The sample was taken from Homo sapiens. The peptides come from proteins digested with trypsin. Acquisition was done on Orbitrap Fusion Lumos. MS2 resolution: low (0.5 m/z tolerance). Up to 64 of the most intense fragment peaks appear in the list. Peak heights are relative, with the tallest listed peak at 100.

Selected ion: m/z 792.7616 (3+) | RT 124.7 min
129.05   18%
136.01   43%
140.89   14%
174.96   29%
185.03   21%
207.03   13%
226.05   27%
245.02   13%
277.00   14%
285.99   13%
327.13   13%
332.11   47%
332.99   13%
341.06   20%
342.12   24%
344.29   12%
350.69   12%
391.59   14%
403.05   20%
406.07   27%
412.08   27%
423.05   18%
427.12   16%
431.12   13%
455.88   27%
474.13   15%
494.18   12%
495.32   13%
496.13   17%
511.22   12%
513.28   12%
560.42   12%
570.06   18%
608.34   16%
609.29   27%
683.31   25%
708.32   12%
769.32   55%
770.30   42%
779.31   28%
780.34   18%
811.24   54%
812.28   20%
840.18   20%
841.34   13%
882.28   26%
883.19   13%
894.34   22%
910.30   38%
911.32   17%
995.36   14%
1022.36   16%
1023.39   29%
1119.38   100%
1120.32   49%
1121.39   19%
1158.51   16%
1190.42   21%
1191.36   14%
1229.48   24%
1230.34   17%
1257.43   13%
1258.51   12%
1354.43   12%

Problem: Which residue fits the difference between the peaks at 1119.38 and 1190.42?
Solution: The gap comes to 71.04. The residue that fits is alanine (A), residue mass 71.04.

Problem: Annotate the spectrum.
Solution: {"136.01": "imm. Y", "174.96": "y1+ or b2+", "342.12": "b7++", "406.07": "b8++", "455.88": "b9++", "496.13": "y4+", "560.42": "y10++", "570.06": "b6+", "609.29": "y5+", "683.31": "b7+", "708.32": "y6+", "779.31": "y7+", "811.24": "b8+", "812.28": "b8+ 13C", "894.34": "y8+", "910.30": "b9+", "911.32": "b9+ 13C", "1022.36": "y9+", "1023.39": "b10+ or y19++", "1119.38": "y10+", "1120.32": "y10+ 13C", "1190.42": "y11+", "1191.36": "y11+ 13C", "1257.43": "b12+", "1258.51": "b12+ 13C", "1354.43": "b13+"}

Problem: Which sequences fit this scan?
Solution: SSRPAALQVLYAPQDAVLSSFR (prob. 99%)